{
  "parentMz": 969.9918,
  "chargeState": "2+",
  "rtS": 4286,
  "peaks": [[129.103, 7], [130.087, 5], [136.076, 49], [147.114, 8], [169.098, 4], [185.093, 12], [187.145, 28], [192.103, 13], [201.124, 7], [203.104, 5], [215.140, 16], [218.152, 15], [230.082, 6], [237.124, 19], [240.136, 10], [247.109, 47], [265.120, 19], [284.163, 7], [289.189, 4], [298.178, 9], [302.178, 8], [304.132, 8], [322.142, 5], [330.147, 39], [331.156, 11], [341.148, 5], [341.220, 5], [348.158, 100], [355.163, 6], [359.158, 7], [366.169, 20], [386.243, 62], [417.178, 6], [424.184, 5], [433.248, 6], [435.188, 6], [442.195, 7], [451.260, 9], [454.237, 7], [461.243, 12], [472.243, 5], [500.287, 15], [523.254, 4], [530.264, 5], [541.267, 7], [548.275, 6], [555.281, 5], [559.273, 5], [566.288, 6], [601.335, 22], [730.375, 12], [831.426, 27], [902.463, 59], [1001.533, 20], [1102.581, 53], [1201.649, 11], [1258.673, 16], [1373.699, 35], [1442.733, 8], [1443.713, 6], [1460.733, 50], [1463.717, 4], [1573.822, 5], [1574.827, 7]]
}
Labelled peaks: {"348.158": "b3-18", "386.243": "y4", "902.463": "y9", "1102.581": "y11", "1460.733": "y15", "136.076": "immonium Y", "247.109": "b2-18", "1373.699": "y14", "187.145": "int. TL-28", "831.426": "y8", "601.335": "y6", "366.169": "b3", "1001.533": "y10", "237.124": "a2", "265.120": "b2", "215.140": "int. TL", "1258.673": "y13", "500.287": "y5", "218.152": "y2", "185.093": "int. TT-18", "730.375": "y7", "461.243": "b4-18", "1201.649": "y12", "240.136": "int. PAA", "147.114": "y1", "1442.733": "y15-18", "442.195": "int. ETNP", "201.124": "y2-17", "129.103": "y1-18", "1574.827": "y16 13C", "359.158": "int. SN[+0.9840]GV", "548.275": "b5-18", "566.288": "b5", "1443.713": "y15-17", "203.104": "int. TT", "1573.822": "y16", "130.087": "y1-17", "169.098": "int. PA", "289.189": "y3"}
Leading candidate: YTTLSN[+0.9840]GVTVATETNPAAK
Estimated probability: 99%
Next best: nothing close
Modified residues: deamidation on N6
Formula: C83H135N21O32
Calculated mass: 1937.9582 Da
Matched intensity: 81%
Bond coverage: 17 of 18
Protein match: Cytochrome b-c1 complex reductase subunit, mitochondrial (COR1, A0A1D8PP59)
Position in protein: 23-41
Taxon: Candida albicans
Residues the ladder does not order: Y1-T2

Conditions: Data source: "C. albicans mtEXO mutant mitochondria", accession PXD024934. The sample under study is from Candida albicans. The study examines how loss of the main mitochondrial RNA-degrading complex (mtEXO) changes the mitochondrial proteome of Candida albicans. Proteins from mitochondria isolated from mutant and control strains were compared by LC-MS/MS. Sample conditions: material: isolated mitochondria; extract: FASP trypsin digest. Protease: trypsin. Acquired on LTQ Orbitrap Elite with HCD.